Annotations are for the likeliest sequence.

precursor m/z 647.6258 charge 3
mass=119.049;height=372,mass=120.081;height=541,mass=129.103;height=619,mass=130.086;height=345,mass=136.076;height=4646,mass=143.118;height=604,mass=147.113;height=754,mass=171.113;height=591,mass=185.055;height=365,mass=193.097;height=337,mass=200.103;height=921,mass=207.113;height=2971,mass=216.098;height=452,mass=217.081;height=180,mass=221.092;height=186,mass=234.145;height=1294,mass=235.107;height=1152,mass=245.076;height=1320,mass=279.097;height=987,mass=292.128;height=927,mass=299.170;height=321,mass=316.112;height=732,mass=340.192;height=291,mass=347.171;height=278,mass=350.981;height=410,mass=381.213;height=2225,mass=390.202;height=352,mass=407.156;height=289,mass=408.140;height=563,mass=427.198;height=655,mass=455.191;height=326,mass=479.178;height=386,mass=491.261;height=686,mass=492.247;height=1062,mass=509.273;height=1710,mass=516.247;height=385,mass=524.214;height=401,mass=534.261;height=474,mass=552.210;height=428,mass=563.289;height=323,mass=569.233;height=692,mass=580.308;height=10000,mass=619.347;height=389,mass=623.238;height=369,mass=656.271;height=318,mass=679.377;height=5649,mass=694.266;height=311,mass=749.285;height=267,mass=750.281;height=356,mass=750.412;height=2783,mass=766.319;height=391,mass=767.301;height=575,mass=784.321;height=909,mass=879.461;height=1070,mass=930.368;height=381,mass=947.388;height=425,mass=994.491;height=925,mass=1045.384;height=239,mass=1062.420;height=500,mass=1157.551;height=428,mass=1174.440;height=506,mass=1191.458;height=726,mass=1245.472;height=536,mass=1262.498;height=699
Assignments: 147.113 is y1 +K; 234.145 is y2 +S; 381.213 is y3 +F; 509.273 is y4 +Q; 580.308 is y5 +A; 679.377 is y6 +V; 340.192 is y6^2; 750.412 is y7 +A; 879.461 is y8 +E; 994.491 is y9 +D; 1157.551 is y10 +Y; 235.107 is b2 +AY; 292.128 is b3 +G; 455.191 is b4 +Y; 569.233 is b5 +N; 656.271 is b6 +S; 784.321 is b7 +Q; 947.388 is b8 +Y; 1062.420 is b9 +D; 1191.458 is b10 +E; 1262.498 is b11 +A; 129.103 is y1-H2O; 130.086 is y1-NH3; 491.261 is y4-H2O; 492.247 is y4-NH3; 563.289 is y5-NH3; 552.210 is b5-NH3; 766.319 is b7-H2O; 767.301 is b7-NH3; 930.368 is b8-NH3; 1045.384 is b9-NH3; 1174.440 is b10-NH3; 1245.472 is b11-NH3; 207.113 is a2; 427.198 is a4; 143.118 is int(AV-CO); 171.113 is int(AV); 193.097 is int(YG-CO); 200.103 is int(AQ); 216.098 is int(SQ); 217.081 is int(DE-CO); 221.092 is int(YG); 245.076 is int(DE); 279.097 is int(YD); 299.170 is int(VAQ); 316.112 is int(DEA); 347.171 is int(AQF); 407.156 is int(QYD); 408.140 is int(YDE); 479.178 is int(YDEA); 120.081 is imm(F); 136.076 is imm(Y)
Shortlist:
1. AYGYNSQYDEAVAQFSK - firm
Mods: none
Theoretical neutral mass: 1939.8588 Da
Precursor error: -1.7 ppm
Intensity explained: 93%
Bonds covered: 15 of 16
Precursor neutral mass: 1939.856 Da
Stretches of unproven order: A1-Y2

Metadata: The sample was obtained from Homo sapiens. Peptide fragmentation: HCD.